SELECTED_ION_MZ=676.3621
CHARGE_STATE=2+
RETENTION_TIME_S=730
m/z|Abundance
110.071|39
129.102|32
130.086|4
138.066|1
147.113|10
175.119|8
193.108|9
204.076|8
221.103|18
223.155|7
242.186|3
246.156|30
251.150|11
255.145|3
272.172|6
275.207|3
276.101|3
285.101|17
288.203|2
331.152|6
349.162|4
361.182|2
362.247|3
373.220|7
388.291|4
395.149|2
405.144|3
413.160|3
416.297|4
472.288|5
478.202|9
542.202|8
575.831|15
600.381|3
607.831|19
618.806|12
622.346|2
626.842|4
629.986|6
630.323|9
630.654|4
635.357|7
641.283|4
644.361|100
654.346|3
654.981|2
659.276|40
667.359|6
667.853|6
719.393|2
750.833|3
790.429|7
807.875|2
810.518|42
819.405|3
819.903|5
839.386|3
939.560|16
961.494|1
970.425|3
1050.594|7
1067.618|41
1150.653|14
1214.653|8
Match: HM[Oxidation]QEPLKVTPR
Chance of being right: 99%
Calculated mass: 1350.7078 Da | Precursor mass error: +1.4 ppm | Bonds covered: 9 of 10 | Protein match: Microtubule-associated protein 1A (MAP1A, P78559) | Measured neutral mass: 1350.710 Da | Order not shown by the fragments: P5-L6
Assignments: 110.071 (immonium H) | 175.119 (y1) | 221.103 (b2-CH4SO) | 255.145 (y2-NH3) | 272.172 (y2) | 285.101 (b2) | 349.162 (b3-CH4SO) | 373.220 (y3) | 395.149 (b3-H2O) | 405.144 (M[Oxidation]QE internal) | 413.160 (b3) | 472.288 (y4) | 478.202 (b4-CH4SO) | 542.202 (b4) | 575.831 (y10-CH4SO 2+) | 600.381 (y5) | 607.831 (y10 2+) | 644.361 (prec-CH4SO 2+) | 667.359 (prec-H2O 2+) | 667.853 (prec-NH3 2+) | 810.518 (y7) | 939.560 (y8) | 961.494 (b8-H2O) | 1050.594 (y9-NH3) | 1067.618 (y9) | 1150.653 (y10-CH4SO) | 1214.653 (y10)

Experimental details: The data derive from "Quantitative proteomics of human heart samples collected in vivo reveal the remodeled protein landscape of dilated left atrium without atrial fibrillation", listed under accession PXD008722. Material from Homo sapiens was analysed. The enzyme used for digestion was trypsin. The fragmentation method was HCD, and the measurements were made on Q Exactive.